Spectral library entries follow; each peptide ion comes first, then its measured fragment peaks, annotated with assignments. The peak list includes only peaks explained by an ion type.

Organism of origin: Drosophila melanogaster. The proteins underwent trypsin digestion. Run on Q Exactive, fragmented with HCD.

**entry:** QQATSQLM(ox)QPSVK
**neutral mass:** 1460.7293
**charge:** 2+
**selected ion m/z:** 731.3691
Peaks
101.071   30 [a1]
129.102   36 [y1-H2O]
130.086   17 [y1-NH3]
145.097   14 [int(AT-CO)]
147.113   44 [y1]
173.092   13 [int(AT)]
216.098   10 [int(SQ)]
239.113   34 [b2-H2O]
240.098   64 [b2-NH3]
246.181   12 [y2]
257.124   25 [b2]
301.149   10 [int(QAT)]
310.150   16 [b3-H2O]
311.134   37 [b3-NH3]
412.181   21 [b4-NH3]
430.266   100 [y4]
540.312   10 [y5-H2O]
541.300   20 [y5-NH3]
558.321   13 [y5]
626.287   11 [b6-H2O]
641.362   13 [y6-CH4SO]
705.358   27 [y6]
722.364   29 [precursor-H2O++]
739.368   11 [b7-H2O]
740.367   11 [b7-NH3]
754.447   13 [y7-CH4SO]
818.445   21 [y7]
946.495   10 [y8]
969.539   19 [y9-CH4SO]
1033.528   22 [y9]
1070.576   10 [y10-CH4SO]
1141.625   19 [y11-CH4SO]
1205.615   13 [y11]
Conf.: 0.99

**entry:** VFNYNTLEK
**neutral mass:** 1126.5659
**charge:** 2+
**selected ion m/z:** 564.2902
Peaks
102.055   2 [Imm-E]
120.081   100 [Imm-F]
129.102   15 [y1-H2O]
130.086   7 [y1-NH3]
136.076   13 [Imm-Y]
147.113   11 [y1]
187.145   2 [int(TL-CO)]
197.128   4 [int(TL-H2O)]
215.138   3 [int(TL)]
216.098   6 [int(NT)]
219.149   56 [a2]
247.144   13 [b2]
250.118   6 [int(NY-CO)]
258.145   8 [y2-H2O]
262.118   7 [int(FN)]
276.155   7 [y2]
278.113   13 [int(NY)]
311.170   2 [int(NTL-H2O)]
329.183   2 [int(NTL)]
361.150   4 [int(YNT-H2O)]
379.161   4 [int(YNT)]
389.239   8 [y3]
392.155   3 [int(NYN)]
490.287   9 [y4]
493.203   5 [int(NYNT)]
587.307   2 [y5-NH3]
604.331   10 [y5]
767.393   14 [y6]
864.411   7 [y7-NH3]
881.435   26 [y7]
1011.478   2 [y8-NH3]
1028.505   9 [y8]
Conf.: 0.99

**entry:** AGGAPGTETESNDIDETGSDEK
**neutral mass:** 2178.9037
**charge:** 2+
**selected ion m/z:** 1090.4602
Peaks
101.071   7 [a2]
129.066   9 [b2]
129.102   16 [y1-H2O]
141.066   9 [int(GT-H2O)]
147.113   16 [y1]
155.082   25 [int(PG)]
159.077   6 [int(GT)]
186.087   61 [b3]
213.086   7 [int(TE-H2O)]
229.130   38 [a4]
231.097   11 [int(TE)]
238.118   18 [int(PGT-H2O)]
256.129   23 [int(PGT)]
257.124   25 [b4]
258.145   28 [y2-H2O]
276.156   35 [y2]
283.140   6 [int(GGAP)]
326.182   8 [a5]
354.178   7 [b5]
385.173   35 [int(PGTE)]
391.181   12 [y3]
478.211   11 [y4]
486.217   10 [int(PGTET)]
494.231   7 [b7-H2O]
535.233   32 [y5]
615.260   13 [int(PGTETE)]
636.283   38 [y6]
747.312   8 [y7-H2O]
765.325   28 [y7]
880.353   41 [y8]
953.399   34 [y18-H2O++]
962.399   100 [y18++]
993.437   24 [y9]
997.908   7 [y19++]
1108.455   16 [y10]
1222.491   11 [y11]
1309.537   38 [y12]
1438.572   19 [y13]
1539.645   21 [y14]
Conf.: 0.99

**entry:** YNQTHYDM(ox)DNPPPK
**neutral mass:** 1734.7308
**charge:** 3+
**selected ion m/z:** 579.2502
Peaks
101.071   3 [Imm-Q]
110.072   15 [Imm-H]
129.102   9 [y1-H2O]
130.086   3 [y1-NH3]
136.076   100 [Imm-Y]
147.113   5 [y1]
195.113   4 [int(PP)]
219.639   3 [y4++]
226.154   2 [y2-H2O]
239.114   3 [int(TH)]
243.109   3 [int(NQ)]
244.165   11 [y2]
250.118   2 [a2]
261.087   5 [b2-NH3]
278.114   6 [b2]
301.130   2 [int(HY)]
323.207   2 [y3-H2O]
341.218   23 [y3]
438.271   27 [y4]
552.316   4 [y5]
615.266   4 [y10++]
627.248   2 [b5-NH3]
644.281   2 [b5]
665.786   2 [y11++]
720.813   2 [y12-H2O++]
721.307   3 [y12-NH3++]
750.374   2 [y7-CH4SO]
778.327   2 [y13-NH3++]
786.838   4 [y13++]
1092.465   5 [y9]
Conf.: 0.99